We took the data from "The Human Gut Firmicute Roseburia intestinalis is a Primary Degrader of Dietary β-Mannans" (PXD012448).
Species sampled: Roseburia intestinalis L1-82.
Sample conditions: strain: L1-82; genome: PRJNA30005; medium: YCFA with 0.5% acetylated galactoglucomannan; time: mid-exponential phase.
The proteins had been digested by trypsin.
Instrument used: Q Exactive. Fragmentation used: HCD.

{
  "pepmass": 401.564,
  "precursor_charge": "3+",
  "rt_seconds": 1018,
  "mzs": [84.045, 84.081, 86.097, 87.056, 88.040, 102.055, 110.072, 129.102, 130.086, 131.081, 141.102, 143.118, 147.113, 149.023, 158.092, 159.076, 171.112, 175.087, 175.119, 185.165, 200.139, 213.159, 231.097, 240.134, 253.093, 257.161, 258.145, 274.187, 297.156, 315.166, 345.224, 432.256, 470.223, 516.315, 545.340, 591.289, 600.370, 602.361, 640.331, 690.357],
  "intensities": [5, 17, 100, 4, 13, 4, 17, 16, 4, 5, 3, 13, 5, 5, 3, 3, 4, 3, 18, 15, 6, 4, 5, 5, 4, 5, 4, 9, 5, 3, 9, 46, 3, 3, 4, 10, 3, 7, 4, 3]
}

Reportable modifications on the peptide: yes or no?
No modification to report.

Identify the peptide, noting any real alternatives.
EKTEIGISAVR
Match confidence: almost certain, 99%

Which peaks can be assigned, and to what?
86.097 (imm. L/I), 432.256 (y4), 175.119 (y1), 84.081 (imm. K-NH3), 143.118 (int IG-CO), 345.224 (y3), 274.187 (y2), 602.361 (y6), 240.134 (b2-H2O), 257.161 (y2-NH3), 131.081 (int SA-CO), 231.097 (int TE), 84.045 (imm. E-H2O), 102.055 (a1), 258.145 (b2), 545.340 (y5), 171.112 (int IG), 640.331 (b6-H2O), 159.076 (int SA), 158.092 (y1-NH3), 470.223 (b4-H2O)

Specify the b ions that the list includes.
b2.